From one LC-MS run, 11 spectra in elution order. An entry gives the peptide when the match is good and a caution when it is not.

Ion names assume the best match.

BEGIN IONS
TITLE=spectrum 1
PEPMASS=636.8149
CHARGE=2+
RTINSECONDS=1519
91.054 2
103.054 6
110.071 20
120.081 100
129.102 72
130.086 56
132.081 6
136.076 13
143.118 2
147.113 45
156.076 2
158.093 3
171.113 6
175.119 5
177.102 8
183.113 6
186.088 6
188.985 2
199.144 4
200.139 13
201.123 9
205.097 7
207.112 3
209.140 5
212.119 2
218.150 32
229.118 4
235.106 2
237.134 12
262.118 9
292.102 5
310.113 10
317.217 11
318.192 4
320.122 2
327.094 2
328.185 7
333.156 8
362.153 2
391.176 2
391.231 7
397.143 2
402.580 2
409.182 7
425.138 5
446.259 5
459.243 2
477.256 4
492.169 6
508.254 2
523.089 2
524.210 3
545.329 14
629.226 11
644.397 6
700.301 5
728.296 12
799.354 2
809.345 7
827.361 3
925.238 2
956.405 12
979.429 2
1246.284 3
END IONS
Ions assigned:
m/z 147.11: y1 +K
m/z 218.15: y2 +A
m/z 317.22: y3 +V
m/z 446.26: y4 +E
m/z 545.33: y5 +V
m/z 644.40: y6 +V
m/z 391.23: y7^2 +H
m/z 477.26: y9^2 +GD
m/z 205.10: b2 +FG
m/z 320.12: b3 +D
m/z 492.17: b5 +GD
m/z 629.23: b6 +H
m/z 728.30: b7 +V
m/z 827.36: b8 +V
m/z 956.41: b9 +E
m/z 129.10: y1-18
m/z 130.09: y1-17
m/z 200.14: y2-18
m/z 201.12: y2-17
m/z 809.35: b8-18
m/z 177.10: a2
m/z 700.30: a7
m/z 143.12: internal VA-28
m/z 171.11: internal VA
m/z 199.14: internal VV
m/z 209.14: internal HV-28
m/z 229.12: internal VE
m/z 237.13: internal HV
m/z 310.11: internal GDH
m/z 328.19: internal VVE
m/z 409.18: internal GDHV
m/z 425.14: internal DGDH
m/z 110.07: immonium H
m/z 120.08: immonium F
Proposed sequence: FGDGDHVVEVAK 99%
Modifications: none
Calculated mass: 1271.6146 Da
Share of listed intensity explained: 82%
Protein: Peptidase M20/M25/M40 family protein (BG04_1342, A0A0B6ASG8)
Location: 292-303

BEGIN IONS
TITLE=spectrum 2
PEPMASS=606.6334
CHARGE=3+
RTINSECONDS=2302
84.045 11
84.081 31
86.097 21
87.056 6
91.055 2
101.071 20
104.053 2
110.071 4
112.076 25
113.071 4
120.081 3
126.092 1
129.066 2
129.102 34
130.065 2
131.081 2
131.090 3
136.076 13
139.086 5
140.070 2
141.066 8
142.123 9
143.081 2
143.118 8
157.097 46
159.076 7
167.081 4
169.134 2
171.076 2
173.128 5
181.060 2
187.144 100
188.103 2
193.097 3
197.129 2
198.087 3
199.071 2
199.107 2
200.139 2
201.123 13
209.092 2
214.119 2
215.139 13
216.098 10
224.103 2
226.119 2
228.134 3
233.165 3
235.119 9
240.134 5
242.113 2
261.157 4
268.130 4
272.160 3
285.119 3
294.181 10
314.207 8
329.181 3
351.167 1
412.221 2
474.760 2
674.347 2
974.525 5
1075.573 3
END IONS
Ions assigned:
m/z 261.16: y2 +NK
m/z 131.08: y2^2
m/z 674.35: y6
m/z 215.14: b2 +TI
m/z 329.18: b3 +N
m/z 129.10: y1-18
m/z 197.13: b2-18
m/z 412.22: b4-18
m/z 187.14: a2
m/z 84.05: immonium E-18
m/z 84.08: immonium K-17
m/z 86.10: immonium L/I
m/z 87.06: immonium N
m/z 104.05: immonium M
m/z 110.07: immonium H
m/z 136.08: immonium Y
Proposed sequence: TINTSMPHYVVENANK 90%
Modifications: none
Calculated mass: 1816.8778 Da
Share of listed intensity explained: 48%
Protein: Nucleotide sugar dehydrogenase family protein (BG04_3410, A0A0B6ADF6)
Location: 282-297

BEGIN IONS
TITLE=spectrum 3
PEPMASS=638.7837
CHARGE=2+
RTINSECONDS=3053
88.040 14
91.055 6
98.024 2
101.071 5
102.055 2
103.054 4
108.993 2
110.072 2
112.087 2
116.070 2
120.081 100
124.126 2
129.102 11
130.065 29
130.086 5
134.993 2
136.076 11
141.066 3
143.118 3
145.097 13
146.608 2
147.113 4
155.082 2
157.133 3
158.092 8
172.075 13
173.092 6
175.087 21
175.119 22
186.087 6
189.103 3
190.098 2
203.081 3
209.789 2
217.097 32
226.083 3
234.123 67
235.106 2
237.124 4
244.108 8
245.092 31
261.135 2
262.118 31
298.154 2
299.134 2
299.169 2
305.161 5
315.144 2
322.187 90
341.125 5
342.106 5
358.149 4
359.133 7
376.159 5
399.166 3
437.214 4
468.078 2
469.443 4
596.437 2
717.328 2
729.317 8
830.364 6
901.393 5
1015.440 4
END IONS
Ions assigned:
m/z 175.12: y1 +R
m/z 322.19: y2 +F
m/z 437.21: y3 +D
m/z 729.32: y5 +YE
m/z 830.36: y6 +T
m/z 901.39: y7 +A
m/z 1015.44: y8 +N
m/z 262.12: b2 +NF
m/z 376.16: b3 +N
m/z 158.09: y1-17
m/z 305.16: y2-17
m/z 244.11: b2-18
m/z 245.09: b2-17
m/z 358.15: b3-18
m/z 359.13: b3-17
m/z 234.12: a2
m/z 145.10: internal AT-28
m/z 155.08: internal AT-18
m/z 173.09: internal AT
m/z 186.09: internal NA
m/z 88.04: immonium D
m/z 102.06: immonium E
m/z 112.09: immonium R-17
m/z 120.08: immonium F
m/z 136.08: immonium Y
Proposed sequence: NFNATYEDFR 99%
Modifications: none
Calculated mass: 1275.5520 Da
Share of listed intensity explained: 69%
Protein: Proline--tRNA ligase (proS, A0A0B6ACI4)
Location: 374-383

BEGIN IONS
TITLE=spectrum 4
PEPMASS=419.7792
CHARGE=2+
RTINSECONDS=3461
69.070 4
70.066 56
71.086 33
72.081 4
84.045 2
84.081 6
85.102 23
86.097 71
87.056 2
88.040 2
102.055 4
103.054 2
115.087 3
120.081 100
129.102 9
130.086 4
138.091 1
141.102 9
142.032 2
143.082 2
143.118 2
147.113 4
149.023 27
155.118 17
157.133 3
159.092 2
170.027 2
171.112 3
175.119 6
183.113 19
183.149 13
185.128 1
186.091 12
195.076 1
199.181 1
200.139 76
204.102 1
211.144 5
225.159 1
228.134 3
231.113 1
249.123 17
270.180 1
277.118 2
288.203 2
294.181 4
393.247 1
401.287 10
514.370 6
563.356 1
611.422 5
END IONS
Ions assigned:
m/z 175.12: y1 +R
m/z 288.20: y2 +I
m/z 401.29: y3 +I
m/z 514.37: y4 +L
m/z 611.42: y5 +P
m/z 228.13: b2 +NI
m/z 87.06: a1
m/z 200.14: a2
m/z 183.15: internal IP-28
m/z 211.14: internal IP
m/z 70.07: immonium P
m/z 86.10: immonium L/I
Proposed sequence: NIPLIIR 95%
Modifications: none
Calculated mass: 837.5436 Da
Share of listed intensity explained: 44%
Protein: ABC transporter family protein (BG04_2615, A0A0B6AMT4)
Location: 269-275

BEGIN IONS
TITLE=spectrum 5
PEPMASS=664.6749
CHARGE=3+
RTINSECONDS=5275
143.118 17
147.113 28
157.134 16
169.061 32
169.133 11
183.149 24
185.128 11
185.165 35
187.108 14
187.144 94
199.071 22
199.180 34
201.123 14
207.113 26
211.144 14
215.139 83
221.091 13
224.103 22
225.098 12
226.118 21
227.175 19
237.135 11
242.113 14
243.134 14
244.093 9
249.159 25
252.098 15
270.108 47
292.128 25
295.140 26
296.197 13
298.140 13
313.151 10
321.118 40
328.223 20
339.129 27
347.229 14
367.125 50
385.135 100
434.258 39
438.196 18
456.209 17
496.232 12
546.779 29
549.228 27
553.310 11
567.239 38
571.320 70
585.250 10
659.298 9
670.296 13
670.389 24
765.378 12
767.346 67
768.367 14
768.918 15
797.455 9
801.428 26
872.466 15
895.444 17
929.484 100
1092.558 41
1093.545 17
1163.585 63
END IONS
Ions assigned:
m/z 147.11: y1 +K
m/z 347.23: y3 +SL
m/z 434.26: y4 +S
m/z 571.32: y5 +H
m/z 670.39: y6 +V
m/z 801.43: y7 +M
m/z 872.47: y8 +A
m/z 929.48: y9 +G
m/z 1092.56: y10 +Y
m/z 546.78: y10^2
m/z 1163.59: y11 +A
m/z 553.31: y5-18
m/z 169.06: b2-18
m/z 270.11: b3-18
m/z 385.14: b4-18
m/z 585.25: b6-18
m/z 292.13: internal AYG
m/z 328.22: internal TLI
Proposed sequence: EGTDVTLIAYGAMVHSSLK 99%
Modifications: none
Calculated mass: 1991.0034 Da
Share of listed intensity explained: 40%
Protein: Pyruvate dehydrogenase E1 component subunit beta (pdhB, A0A0B6ARG6)
Location: 201-219

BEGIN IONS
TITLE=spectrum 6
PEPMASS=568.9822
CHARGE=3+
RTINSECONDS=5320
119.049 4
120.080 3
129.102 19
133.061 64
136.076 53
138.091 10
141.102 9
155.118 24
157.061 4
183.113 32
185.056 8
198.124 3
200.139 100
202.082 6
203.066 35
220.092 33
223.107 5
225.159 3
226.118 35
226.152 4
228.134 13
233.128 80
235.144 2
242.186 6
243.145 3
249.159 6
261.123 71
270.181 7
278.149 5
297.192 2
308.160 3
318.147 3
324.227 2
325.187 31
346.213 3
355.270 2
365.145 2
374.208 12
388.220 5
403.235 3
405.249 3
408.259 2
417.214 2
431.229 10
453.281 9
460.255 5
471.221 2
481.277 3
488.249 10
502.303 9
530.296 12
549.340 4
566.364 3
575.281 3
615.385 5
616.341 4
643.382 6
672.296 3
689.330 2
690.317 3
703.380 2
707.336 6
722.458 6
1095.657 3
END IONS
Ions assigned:
m/z 133.06: y1 +N
m/z 220.09: y2 +S
m/z 707.34: y6
m/z 228.13: b2 +NL
m/z 325.19: b3 +P
m/z 488.25: b4 +Y
m/z 1095.66: b10
m/z 202.08: y2-18
m/z 203.07: y2-17
m/z 365.15: y3-18
m/z 689.33: y6-18
m/z 308.16: b3-17
m/z 471.22: b4-17
m/z 200.14: a2
m/z 297.19: a3
m/z 460.26: a4
m/z 198.12: internal PQ-28
m/z 226.12: internal PQ
m/z 233.13: internal PY-28
m/z 242.19: internal LK
m/z 261.12: internal PY
m/z 270.18: internal IGV
m/z 374.21: internal LPY
m/z 431.23: internal PYIG
m/z 453.28: internal KPQV
m/z 530.30: internal PYIGV
m/z 575.28: internal PQVYS
m/z 643.38: internal PYIGVL
m/z 136.08: immonium Y
Proposed sequence: NLPYIGVLKPQVYSN 99%
Modifications: none
Calculated mass: 1703.9247 Da
Share of listed intensity explained: 75%
Protein: Hypoxanthine phosphoribosyltransferase (hpt, A0A0B6AB37)
Location: 165-179

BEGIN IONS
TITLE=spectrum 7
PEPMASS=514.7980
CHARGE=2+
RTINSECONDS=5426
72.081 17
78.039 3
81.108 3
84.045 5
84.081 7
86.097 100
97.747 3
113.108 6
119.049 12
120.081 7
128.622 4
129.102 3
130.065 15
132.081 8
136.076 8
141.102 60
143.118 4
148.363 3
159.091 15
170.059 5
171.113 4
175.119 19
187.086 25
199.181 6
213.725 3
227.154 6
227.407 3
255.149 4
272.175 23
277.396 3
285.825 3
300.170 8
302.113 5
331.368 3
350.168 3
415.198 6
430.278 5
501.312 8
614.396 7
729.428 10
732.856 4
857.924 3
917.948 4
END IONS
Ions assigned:
m/z 175.12: y1 +R
m/z 430.28: y4 +ALA
m/z 501.31: y5 +A
m/z 614.40: y6 +I
m/z 729.43: y7 +D
m/z 300.17: b2 +LW
m/z 415.20: b3 +D
m/z 272.18: a2
m/z 302.11: internal WD
m/z 86.10: immonium L/I
m/z 159.09: immonium W
Proposed sequence: LWDIAALAR 99%
Modifications: none
Calculated mass: 1027.5815 Da
Share of listed intensity explained: 46%
Protein: Transcriptional regulator (BG04_2648, A0A0B6AYK1)
Location: 360-368

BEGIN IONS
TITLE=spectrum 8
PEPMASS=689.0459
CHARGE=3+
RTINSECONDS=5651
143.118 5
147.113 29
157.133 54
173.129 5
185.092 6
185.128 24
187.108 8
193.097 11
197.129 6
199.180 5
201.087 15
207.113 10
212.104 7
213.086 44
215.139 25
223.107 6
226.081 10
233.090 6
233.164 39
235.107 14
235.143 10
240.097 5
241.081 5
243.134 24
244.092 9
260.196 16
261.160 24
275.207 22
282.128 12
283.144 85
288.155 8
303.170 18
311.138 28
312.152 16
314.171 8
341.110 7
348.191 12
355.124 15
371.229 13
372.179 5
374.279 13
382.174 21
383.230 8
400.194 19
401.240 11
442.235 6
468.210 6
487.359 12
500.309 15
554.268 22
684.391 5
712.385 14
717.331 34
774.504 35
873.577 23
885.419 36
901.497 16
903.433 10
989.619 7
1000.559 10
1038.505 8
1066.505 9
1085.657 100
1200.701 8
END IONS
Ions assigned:
m/z 147.11: y1 +K
m/z 275.21: y2 +K
m/z 374.28: y3 +V
m/z 487.36: y4 +L
m/z 774.50: y7 +SSL
m/z 873.58: y8 +V
m/z 1085.66: y10 +PD
m/z 185.13: b2 +LA
m/z 348.19: b3 +Y
m/z 157.13: a2
m/z 288.16: internal SSL
m/z 372.18: internal LEE
m/z 382.17: internal AYF
m/z 401.24: internal SSLL
Proposed sequence: LAYFLEENPDVSSLLVKK 99%
Modifications: none
Calculated mass: 2064.1143 Da
Share of listed intensity explained: 33%
Protein: DNA topoisomerase 4 subunit B (parE, A0A0B6ABC3)
Location: 360-377

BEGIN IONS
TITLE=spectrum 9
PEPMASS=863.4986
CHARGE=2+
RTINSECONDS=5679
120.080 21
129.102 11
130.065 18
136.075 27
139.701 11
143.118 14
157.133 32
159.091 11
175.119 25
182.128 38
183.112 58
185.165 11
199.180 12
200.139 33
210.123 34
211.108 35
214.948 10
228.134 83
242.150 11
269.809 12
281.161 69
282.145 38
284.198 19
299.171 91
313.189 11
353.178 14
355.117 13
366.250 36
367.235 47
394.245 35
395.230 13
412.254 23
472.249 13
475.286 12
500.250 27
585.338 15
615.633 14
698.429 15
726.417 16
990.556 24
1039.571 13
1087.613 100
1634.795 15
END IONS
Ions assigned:
m/z 475.29: y4
m/z 990.56: y9
m/z 1087.61: y10 +P
m/z 228.13: b2 +QV
m/z 299.17: b3 +A
m/z 412.25: b4 +I
m/z 129.10: y1-18
m/z 210.12: b2-18
m/z 211.11: b2-17
m/z 281.16: b3-18
m/z 282.15: b3-17
m/z 394.25: b4-18
m/z 395.23: b4-17
m/z 200.14: a2
m/z 242.15: internal LQ
m/z 284.20: internal VAI
m/z 500.25: internal PPSAF
m/z 120.08: immonium F
Proposed sequence: QVAIINPPSAFLLQSK 90%
Modifications: none
Calculated mass: 1724.9825 Da
Share of listed intensity explained: 58%
Protein: Glutathionylspermidine synthase preATP-grasp family protein (BG04_5549, A0A0B6AW49)
Location: 263-278

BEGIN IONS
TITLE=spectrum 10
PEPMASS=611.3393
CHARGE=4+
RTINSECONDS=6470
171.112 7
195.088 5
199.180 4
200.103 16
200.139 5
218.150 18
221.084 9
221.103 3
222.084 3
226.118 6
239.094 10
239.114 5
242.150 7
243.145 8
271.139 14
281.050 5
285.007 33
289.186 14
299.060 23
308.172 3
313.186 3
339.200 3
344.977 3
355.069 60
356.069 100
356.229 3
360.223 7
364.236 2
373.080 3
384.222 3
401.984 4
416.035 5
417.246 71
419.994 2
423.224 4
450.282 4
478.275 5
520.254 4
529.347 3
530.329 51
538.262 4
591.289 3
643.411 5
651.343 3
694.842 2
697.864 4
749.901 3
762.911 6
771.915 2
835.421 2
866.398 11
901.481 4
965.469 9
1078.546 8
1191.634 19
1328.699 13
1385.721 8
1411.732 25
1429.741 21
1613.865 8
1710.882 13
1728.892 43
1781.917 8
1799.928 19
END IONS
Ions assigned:
m/z 218.15: y2 +AK
m/z 289.19: y3 +A
m/z 360.22: y4 +A
m/z 417.25: y5 +G
m/z 530.33: y6 +L
m/z 643.41: y7 +L
m/z 171.11: b2 +GL
m/z 478.28: b5 +LGH
m/z 866.40: b9
m/z 965.47: b10 +V
m/z 1078.55: b11 +L
m/z 1191.63: b12 +L
m/z 1328.70: b13 +H
m/z 1429.74: b14 +T
m/z 771.92: b15^2 +I
m/z 1613.87: b16 +A
m/z 1728.89: b17 +D
m/z 1799.93: b18 +A
m/z 200.14: y2-18
m/z 1411.73: b14-18
m/z 762.91: b15-18^2
m/z 1710.88: b17-18
m/z 1781.92: b18-18
m/z 450.28: a5
m/z 195.09: internal GH
m/z 200.10: internal GAA
m/z 221.10: internal HT-18
m/z 239.11: internal HT
m/z 242.15: internal LGA
m/z 271.14: internal GAAA
m/z 308.17: internal LGH
m/z 313.19: internal LGAA
m/z 364.24: internal LLH
Proposed sequence: GLLGHSDADVLLHTIADALLGAAAK 99%
Modifications: none
Calculated mass: 2441.3278 Da
Share of listed intensity explained: 57%
Protein: 2-C-methyl-D-erythritol 2,4-cyclodiphosphate synthase (ispF, A0A0B6AHS0)
Location: 32-56

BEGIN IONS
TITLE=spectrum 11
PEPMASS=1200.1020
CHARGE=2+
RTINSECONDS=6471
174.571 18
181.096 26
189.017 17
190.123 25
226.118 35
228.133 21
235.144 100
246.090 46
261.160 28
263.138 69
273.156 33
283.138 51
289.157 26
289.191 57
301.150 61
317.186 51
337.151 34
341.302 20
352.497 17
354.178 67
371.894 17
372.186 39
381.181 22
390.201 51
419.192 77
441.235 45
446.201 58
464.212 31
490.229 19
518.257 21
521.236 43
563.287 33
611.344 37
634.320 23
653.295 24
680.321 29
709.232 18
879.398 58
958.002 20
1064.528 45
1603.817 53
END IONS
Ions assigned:
m/z 390.20: y3 +NEK
m/z 521.24: y4 +M
m/z 634.32: y5 +I
m/z 879.40: y7 +MN
m/z 263.14: b2 +YV
m/z 372.19: y3-18
m/z 235.14: a2
m/z 228.13: internal GVA
m/z 301.15: internal SGGV
m/z 441.24: internal PTLE
Proposed sequence: YVYSGGVAPTLEVAIMNIMNEK 60%

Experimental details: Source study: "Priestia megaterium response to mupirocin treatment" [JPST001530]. Species: Priestia megaterium NBRC 15308 = ATCC 14581. Proteomic analysis of Priestia megaterium cells on a Q Exactive mass spectrometer. Experimental condition: strain: NBRC 15308 (ATCC 14581). Proteolysis was carried out with trypsin. Mass spectrometer: Q Exactive.